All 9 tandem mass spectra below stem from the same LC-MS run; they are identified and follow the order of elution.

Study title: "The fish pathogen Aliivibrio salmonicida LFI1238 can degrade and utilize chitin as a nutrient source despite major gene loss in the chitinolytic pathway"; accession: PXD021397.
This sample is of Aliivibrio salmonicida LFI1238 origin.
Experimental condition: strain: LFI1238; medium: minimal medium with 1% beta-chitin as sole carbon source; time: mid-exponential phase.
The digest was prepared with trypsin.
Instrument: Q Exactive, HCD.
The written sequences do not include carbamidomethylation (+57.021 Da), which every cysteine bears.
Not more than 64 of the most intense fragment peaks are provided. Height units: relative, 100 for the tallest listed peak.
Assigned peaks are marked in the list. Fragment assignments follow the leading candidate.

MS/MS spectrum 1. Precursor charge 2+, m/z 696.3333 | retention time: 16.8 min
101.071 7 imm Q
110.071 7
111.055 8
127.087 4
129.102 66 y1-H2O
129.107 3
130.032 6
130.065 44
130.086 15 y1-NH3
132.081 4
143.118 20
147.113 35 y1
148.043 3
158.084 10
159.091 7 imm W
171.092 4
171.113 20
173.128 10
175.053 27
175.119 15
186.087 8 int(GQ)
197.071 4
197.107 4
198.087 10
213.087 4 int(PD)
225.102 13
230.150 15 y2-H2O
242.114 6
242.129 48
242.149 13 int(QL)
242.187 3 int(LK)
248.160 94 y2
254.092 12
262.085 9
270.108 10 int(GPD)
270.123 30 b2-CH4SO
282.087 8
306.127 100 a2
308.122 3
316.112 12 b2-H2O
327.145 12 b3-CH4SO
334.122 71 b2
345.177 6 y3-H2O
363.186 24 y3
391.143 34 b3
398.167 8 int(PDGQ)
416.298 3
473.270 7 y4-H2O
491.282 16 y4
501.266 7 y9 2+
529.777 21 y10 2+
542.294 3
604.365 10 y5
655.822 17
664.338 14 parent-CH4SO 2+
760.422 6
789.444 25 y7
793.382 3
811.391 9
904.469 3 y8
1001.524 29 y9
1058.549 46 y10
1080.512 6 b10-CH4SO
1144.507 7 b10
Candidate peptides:
* M(ox)WGPDGQLKDTK: 0.99
Calculated mass: 1390.6551 Da
Mass error: -2.2 ppm
Measured neutral mass: 1390.652 Da
Order taken from the database: M1-W2, G6-Q7

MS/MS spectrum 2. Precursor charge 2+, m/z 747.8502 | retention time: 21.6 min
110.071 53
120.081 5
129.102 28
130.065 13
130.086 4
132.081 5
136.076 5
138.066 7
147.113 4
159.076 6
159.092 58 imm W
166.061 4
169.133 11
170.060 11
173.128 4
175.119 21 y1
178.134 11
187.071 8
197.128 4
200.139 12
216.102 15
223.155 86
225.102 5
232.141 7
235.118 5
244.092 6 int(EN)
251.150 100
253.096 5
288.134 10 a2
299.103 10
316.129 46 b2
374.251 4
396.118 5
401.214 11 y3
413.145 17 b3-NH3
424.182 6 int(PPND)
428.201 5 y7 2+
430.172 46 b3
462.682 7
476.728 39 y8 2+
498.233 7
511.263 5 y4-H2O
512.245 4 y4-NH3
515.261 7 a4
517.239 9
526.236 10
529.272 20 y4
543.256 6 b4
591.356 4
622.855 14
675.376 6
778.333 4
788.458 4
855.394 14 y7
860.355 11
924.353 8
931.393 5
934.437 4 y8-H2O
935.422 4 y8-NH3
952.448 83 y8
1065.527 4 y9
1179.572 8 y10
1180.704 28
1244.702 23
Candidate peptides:
* WENLPPNDQPER: 0.99
Calculated mass: 1493.6899 Da
Mass error: -2.7 ppm
Measured neutral mass: 1493.686 Da
Order taken from the database: W1-E2, P6-D8, P10-E11

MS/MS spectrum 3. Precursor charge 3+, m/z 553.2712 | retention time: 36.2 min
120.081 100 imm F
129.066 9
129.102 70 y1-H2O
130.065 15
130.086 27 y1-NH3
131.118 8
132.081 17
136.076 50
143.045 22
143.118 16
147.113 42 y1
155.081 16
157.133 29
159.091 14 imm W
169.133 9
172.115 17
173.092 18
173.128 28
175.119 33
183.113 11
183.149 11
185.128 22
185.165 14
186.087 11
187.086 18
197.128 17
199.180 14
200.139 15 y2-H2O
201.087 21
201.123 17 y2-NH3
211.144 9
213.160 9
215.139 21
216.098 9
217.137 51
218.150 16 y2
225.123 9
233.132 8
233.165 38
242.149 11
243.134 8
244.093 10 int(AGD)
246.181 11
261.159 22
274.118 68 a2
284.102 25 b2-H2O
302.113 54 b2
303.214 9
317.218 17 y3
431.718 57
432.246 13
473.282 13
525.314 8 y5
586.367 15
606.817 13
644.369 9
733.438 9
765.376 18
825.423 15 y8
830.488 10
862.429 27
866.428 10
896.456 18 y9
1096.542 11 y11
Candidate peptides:
* DWFLAEAGDQAHVAK: 0.99
Calculated mass: 1656.7896 Da
Mass error: +1.3 ppm
Measured neutral mass: 1656.792 Da
Order taken from the database: D1-W2, F3-L4, A5-E6, G8-Q10, A11-H12

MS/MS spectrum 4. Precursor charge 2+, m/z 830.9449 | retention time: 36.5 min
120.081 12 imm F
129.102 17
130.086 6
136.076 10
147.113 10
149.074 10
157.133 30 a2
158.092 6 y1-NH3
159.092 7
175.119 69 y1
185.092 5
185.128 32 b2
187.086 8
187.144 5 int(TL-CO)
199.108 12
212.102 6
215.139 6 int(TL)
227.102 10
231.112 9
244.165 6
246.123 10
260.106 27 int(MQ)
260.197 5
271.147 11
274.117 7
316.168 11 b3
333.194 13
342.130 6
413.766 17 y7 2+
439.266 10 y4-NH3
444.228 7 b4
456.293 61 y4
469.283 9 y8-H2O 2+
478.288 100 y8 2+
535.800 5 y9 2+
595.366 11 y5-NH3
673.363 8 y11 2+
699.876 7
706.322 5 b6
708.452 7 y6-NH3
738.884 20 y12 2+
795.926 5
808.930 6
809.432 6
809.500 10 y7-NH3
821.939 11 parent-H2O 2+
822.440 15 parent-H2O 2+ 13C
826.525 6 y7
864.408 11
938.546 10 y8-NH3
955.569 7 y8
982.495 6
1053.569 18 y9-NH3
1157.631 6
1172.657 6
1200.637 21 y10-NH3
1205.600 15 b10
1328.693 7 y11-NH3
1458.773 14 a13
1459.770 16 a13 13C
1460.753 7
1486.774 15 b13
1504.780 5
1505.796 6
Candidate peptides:
* ALMQFDETLRPALR: 0.99
Calculated mass: 1659.8767 Da
Mass error: -0.9 ppm
Measured neutral mass: 1659.875 Da
Order taken from the database: A1-L2, T8-R10, P11-L13

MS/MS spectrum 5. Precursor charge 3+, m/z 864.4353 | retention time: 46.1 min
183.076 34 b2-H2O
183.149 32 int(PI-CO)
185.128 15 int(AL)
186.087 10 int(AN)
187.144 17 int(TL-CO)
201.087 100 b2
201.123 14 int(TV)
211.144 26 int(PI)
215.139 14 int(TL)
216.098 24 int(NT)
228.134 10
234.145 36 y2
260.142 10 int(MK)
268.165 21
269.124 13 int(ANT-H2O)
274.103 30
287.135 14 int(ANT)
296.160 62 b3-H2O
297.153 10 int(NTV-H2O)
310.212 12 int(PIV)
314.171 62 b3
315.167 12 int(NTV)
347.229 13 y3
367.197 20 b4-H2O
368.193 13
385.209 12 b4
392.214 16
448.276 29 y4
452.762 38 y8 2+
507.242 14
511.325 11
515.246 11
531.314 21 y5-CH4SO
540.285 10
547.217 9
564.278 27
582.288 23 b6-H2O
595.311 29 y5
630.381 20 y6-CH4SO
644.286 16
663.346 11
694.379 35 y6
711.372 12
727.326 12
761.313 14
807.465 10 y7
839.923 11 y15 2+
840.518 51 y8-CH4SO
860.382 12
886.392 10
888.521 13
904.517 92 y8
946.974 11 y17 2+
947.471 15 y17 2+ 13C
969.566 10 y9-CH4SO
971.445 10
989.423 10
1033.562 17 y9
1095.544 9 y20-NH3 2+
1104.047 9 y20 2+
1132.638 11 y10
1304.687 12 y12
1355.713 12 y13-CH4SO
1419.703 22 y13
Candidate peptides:
* EALANTVVDMKDGDVEPIVM(ox)TLSK: 0.99
Calculated mass: 2590.2870 Da
Mass error: -1.1 ppm
Measured neutral mass: 2590.284 Da
Order taken from the database: E1-A2, N5-V7, V8-D9, M10-K11, G13-D14, S23-K24

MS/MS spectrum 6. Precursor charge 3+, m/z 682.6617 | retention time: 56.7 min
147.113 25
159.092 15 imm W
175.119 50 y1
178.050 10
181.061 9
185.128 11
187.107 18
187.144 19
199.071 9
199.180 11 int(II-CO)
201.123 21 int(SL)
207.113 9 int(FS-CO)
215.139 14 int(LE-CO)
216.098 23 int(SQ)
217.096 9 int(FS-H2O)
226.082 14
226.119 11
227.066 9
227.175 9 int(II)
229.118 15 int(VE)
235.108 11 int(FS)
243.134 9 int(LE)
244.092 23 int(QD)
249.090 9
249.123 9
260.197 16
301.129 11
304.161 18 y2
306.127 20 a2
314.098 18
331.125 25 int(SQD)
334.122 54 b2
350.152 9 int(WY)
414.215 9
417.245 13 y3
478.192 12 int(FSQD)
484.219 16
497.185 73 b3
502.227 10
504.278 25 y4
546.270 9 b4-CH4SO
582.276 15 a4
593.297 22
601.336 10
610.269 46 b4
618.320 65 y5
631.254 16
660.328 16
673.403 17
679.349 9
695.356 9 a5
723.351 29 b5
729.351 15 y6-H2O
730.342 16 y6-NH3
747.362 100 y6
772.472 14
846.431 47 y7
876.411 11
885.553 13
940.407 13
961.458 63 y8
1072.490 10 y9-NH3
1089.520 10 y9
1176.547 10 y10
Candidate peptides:
* M(ox)WYIIFSQDVENSLER: 0.99
Calculated mass: 2044.9564 Da
Mass error: +3.3 ppm
Measured neutral mass: 2044.963 Da
Order taken from the database: M1-W2

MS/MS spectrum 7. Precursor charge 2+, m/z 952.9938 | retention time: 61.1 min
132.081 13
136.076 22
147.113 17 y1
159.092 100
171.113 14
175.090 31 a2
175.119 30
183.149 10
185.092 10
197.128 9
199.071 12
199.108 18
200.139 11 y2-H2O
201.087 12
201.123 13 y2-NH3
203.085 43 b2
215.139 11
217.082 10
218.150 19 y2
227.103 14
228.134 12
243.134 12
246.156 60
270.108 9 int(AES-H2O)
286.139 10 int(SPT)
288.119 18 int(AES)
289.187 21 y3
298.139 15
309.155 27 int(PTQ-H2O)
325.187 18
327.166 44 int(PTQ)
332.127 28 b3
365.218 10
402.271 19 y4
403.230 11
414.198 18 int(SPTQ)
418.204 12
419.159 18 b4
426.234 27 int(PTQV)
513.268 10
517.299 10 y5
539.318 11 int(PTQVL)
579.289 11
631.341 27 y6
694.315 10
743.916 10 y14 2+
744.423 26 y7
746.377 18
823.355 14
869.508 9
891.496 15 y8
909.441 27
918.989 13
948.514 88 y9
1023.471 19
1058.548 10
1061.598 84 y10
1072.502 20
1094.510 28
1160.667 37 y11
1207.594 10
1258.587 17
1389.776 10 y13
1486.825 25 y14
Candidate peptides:
* MAESPTQVLGFLNDLAAK: 0.99
Calculated mass: 1903.9713 Da
Mass error: +0.9 ppm
Measured neutral mass: 1903.973 Da
Order taken from the database: M1-A2, T6-Q7
Further peaks fit a co-eluting peptide: LEMQGDKQAFIDSWIASLEDEQFR, charge 3, m/z 952.79; its peaks: 175.119 [y1] | 243.134 [b2] | 579.289 [y4] | 694.315 [y5] | 823.355 [y6] | 1023.471 [y8] | 1094.510 [y9] | 1207.594 [y10]

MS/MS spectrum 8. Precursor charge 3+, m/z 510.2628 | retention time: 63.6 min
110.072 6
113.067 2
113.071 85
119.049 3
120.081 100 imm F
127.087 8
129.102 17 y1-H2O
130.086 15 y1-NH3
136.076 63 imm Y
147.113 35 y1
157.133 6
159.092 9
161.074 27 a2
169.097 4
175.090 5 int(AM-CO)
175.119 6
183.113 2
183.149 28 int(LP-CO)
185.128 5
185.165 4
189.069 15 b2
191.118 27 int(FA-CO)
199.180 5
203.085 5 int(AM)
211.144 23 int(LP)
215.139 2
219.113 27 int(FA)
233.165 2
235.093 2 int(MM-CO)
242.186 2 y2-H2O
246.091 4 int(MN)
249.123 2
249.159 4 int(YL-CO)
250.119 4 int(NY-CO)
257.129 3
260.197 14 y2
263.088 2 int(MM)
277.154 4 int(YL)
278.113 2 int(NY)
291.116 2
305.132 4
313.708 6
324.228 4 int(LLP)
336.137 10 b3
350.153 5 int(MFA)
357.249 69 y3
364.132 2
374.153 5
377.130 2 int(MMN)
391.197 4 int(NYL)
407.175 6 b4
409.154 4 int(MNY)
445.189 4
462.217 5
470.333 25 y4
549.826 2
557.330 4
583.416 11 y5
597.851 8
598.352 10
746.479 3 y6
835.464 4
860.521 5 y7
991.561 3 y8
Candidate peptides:
* GMFAMMNYLLPLK: 0.99
Calculated mass: 1527.7652 Da
Mass error: +0.9 ppm
Measured neutral mass: 1527.767 Da
Order taken from the database: G1-M2

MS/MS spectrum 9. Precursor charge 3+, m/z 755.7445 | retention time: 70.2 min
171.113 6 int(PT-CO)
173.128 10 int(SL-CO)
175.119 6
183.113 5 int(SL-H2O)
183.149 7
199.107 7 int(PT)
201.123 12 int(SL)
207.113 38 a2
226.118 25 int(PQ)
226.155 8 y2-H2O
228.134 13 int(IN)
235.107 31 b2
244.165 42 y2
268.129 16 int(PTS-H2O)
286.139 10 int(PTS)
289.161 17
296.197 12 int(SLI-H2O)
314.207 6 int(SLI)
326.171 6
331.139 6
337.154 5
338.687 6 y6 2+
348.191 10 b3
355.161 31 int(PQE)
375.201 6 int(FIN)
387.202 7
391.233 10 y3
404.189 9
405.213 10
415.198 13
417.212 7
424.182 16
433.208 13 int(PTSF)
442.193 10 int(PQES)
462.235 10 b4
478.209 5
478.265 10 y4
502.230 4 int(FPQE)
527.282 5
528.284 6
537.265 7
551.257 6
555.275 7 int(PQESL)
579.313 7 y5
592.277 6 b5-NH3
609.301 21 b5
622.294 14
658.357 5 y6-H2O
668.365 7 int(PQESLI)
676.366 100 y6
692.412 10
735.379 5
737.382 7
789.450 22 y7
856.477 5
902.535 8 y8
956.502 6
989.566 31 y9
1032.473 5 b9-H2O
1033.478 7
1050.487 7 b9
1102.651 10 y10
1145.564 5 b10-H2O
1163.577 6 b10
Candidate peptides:
* SFINFPQESLISLIPTSFPK: 0.99
Calculated mass: 2264.2093 Da
Mass error: +1.1 ppm
Measured neutral mass: 2264.212 Da
Order taken from the database: S1-F2, P6-S9, P19-K20